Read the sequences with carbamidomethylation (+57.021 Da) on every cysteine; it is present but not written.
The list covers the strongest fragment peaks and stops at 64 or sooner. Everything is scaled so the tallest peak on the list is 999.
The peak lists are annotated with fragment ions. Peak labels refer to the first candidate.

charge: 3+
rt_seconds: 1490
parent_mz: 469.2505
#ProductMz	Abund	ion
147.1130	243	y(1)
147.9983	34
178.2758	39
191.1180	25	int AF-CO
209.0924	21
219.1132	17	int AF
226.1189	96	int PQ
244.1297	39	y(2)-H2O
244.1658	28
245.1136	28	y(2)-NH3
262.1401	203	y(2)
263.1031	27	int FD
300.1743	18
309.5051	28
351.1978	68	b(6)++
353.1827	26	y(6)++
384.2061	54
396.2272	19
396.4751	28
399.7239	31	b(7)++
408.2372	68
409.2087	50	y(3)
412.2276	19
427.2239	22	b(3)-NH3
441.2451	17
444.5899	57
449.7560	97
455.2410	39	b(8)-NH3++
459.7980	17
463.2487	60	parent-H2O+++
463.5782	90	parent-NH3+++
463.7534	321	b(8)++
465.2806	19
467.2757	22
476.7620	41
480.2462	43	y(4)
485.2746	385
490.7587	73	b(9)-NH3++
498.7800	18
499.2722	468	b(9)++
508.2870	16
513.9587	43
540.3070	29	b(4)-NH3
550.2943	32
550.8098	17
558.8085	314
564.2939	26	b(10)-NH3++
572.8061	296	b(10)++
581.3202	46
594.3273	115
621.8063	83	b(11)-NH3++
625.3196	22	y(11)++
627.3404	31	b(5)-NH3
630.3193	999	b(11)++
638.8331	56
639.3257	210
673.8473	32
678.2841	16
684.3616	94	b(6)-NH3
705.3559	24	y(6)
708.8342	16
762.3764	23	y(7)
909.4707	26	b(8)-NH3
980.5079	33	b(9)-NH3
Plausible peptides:
- RMRLSGPQAFDK [99%]
PTMs: none
Chemical formula: C60H100N20O17S
Monoisotopic mass: 1404.7296 Da
Precursor mass error: +0.0 ppm
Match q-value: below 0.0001
Precursor neutral mass: 1404.730 Da

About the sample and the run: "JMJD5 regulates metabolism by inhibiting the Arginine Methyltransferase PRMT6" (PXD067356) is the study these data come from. Species in the dataset: Homo sapiens and Mus musculus. Sample details: genotype: JMJD5 catalytically dead mutant. Digestion enzyme: trypsin. How were the spectra acquired? On Orbitrap Fusion Lumos, using HCD.